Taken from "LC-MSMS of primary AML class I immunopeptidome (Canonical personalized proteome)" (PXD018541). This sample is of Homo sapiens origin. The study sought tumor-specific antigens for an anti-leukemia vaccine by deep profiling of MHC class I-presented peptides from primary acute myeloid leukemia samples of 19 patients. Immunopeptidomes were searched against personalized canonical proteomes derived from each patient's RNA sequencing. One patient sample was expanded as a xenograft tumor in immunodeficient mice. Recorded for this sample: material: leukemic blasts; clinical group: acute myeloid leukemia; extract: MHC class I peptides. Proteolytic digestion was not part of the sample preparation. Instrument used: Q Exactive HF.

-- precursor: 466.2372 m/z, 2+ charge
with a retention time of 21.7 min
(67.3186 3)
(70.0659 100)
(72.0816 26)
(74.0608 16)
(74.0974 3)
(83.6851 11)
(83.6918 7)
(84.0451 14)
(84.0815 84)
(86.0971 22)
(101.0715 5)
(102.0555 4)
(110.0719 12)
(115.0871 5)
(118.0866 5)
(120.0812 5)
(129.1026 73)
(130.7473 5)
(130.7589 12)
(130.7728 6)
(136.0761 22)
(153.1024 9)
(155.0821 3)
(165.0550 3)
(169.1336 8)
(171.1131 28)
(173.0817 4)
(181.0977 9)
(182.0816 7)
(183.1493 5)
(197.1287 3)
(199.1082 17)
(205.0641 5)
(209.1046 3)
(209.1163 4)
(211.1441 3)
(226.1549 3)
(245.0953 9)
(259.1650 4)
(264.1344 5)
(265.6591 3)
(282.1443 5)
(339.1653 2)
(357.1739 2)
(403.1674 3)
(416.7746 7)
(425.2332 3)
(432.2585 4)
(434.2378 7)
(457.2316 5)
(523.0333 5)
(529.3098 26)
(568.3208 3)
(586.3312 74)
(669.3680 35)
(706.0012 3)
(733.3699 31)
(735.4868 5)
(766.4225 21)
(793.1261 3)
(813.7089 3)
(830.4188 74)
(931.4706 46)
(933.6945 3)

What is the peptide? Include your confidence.
1) TPM[+15.9949]GPGRTV: firm, 99%

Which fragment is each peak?
imm(P) (70.0659) | imm(V) (72.0816) | a_1 (74.0608) | y_1 (118.0866) | int GP (155.0821) | a_2 (171.1131) | b_2-H2O (181.0977) | b_2 (199.1082) | int M[+15.9949]G (205.0641) | int PM[+15.9949] (245.0953) | b_3-CH4SO (282.1443) | b_4-CH4SO (339.1653) | b_7 2+ (357.1739) | b_4 (403.1674) | y_4 (432.2585) | precursor-CH4SO 2+ (434.2378) | precursor-H2O 2+ (457.2316) | y_5 (529.3098) | y_6-H2O (568.3208) | y_6 (586.3312) | y_7-CH4SO (669.3680) | y_7 (733.3699) | y_8-CH4SO (766.4225) | y_8 (830.4188) | precursor (931.4706)

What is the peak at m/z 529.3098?
That peak, m/z 529.3098, is y_5: the last 5 residues (PGRTV), charge 1+.